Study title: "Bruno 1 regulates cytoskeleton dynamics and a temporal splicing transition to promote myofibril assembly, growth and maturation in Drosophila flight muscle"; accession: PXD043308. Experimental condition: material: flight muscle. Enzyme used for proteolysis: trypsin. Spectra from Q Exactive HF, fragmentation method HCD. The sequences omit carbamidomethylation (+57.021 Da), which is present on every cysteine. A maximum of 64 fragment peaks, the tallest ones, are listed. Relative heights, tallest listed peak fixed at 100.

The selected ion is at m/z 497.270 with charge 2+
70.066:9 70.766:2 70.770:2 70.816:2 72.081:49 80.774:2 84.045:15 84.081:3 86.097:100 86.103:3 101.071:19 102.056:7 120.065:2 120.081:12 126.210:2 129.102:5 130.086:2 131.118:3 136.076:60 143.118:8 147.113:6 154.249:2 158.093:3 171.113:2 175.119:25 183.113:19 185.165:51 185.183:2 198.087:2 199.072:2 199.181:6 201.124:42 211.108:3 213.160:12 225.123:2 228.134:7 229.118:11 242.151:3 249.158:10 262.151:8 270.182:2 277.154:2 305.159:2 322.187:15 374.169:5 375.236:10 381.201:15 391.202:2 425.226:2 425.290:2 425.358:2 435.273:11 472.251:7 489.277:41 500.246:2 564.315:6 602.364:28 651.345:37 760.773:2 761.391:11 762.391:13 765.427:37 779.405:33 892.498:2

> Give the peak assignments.
72.081 = imm. V | 84.045 = imm. E-H2O | 86.097 = imm. L/I | 102.056 = a1 | 136.076 = imm. Y | 158.093 = y1-NH3 | 175.119 = y1 | 201.124 = a2 | 211.108 = b2-H2O | 228.134 = int(LN) | 229.118 = b2 | 249.158 = int(YL-CO) | 262.151 = y2 | 277.154 = int(YL) | 374.169 = b3-H2O | 375.236 = y3 | 472.251 = y4-NH3 | 489.277 = y4 | 602.364 = y5 | 765.427 = y6

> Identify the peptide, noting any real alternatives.
EVYLNLSR
Est. probability: 0.99

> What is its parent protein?
RH48588p (AIMP3, Q8MTU4), residues 157 to 164.